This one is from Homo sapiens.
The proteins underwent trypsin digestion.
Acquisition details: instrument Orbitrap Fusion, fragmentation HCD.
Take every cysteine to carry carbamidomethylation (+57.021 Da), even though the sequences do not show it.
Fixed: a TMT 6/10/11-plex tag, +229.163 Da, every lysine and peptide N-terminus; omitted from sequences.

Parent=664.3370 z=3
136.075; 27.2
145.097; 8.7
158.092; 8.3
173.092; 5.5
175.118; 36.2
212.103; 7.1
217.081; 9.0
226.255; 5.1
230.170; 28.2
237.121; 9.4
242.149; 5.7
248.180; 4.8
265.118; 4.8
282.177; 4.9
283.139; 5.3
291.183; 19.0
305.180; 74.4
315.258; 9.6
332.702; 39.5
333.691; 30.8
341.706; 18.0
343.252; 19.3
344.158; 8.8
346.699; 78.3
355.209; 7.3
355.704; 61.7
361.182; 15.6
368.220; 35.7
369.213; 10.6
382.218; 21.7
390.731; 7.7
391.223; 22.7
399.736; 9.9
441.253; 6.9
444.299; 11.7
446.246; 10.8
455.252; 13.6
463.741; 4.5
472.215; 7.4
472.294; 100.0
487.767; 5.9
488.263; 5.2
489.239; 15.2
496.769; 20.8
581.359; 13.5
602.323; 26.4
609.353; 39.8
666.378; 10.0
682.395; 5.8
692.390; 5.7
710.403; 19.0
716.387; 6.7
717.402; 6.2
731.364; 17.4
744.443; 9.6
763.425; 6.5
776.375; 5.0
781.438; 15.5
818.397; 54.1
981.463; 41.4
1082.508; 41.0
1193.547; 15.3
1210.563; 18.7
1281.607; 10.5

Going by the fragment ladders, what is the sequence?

For precursor m/z 664.3370 and charge 3+: neutral mass 1989.989 Da.

y ladder as read from the C-terminus, with water plus a proton (19.018) as the base:
y1 175.118: +156.100 = R
y ion 361.182: +186.064 = a gap that fits W, or A + D, or E + G (order open)
y ion 489.239: +128.057 = Q
y ion 602.323: +113.084 = L/I
y ion 731.364: +129.041 = E
y ion 818.397: +87.033 = S
y ion 981.463: +163.066 = Y
y ion 1082.508: +101.045 = T
y ion 1210.563: +128.055 = Q
y ion 1281.607: +71.044 = A
Delta (MH+ - last y): 709.39 = a gap, not read here

b ladder as read from the N-terminus, with a proton (1.007) as the base:
b1 343.252: +342.245 = L/I with the terminal +229.16
b2 472.294: +129.042 = E
b3 609.353: +137.059 = H
b4 710.403: +101.050 = T
b5 781.438: +71.035 = A

Sequence with mass gaps: LEHTAQTYSELQ[186.064]R. L = Leu or Ile.

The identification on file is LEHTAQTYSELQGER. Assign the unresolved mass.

- GE: calculated 186.064, observed 186.064
The whole peptide comes to 1989.996 Da, against 1989.989 measured.

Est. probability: 99%
Matched peaks: 175.118 (y1); 361.182 (y3); 489.239 (y4); 602.323 (y5); 731.364 (y6); 818.397 (y7); 981.463 (y8); 1082.508 (y9); 1210.563 (y10); 1281.607 (y11); 343.252 (b1); 472.294 (b2); 609.353 (b3); 305.180 (b3^2); 710.403 (b4); 355.704 (b4^2); 781.438 (b5); 391.223 (b5^2); 455.252 (b6^2); 158.092 (y1-NH3); 344.158 (y3-NH3); 472.215 (y4-NH3); 1193.547 (y10-NH3); 692.390 (b4-H2O); 346.699 (b4-H2O^2); 763.425 (b5-H2O); 382.218 (b5-H2O^2); 446.246 (b6-H2O^2); 496.769 (b7-H2O^2); 315.258 (a1); 444.299 (a2); 581.359 (a3); 145.097 (internal-TA-CO); 173.092 (internal-TA); 217.081 (internal-SE); 237.121 (internal-TY-CO); 242.149 (internal-LQ); 265.118 (internal-TY); 136.075 (imm(Y)); 230.170 (cleaved tag)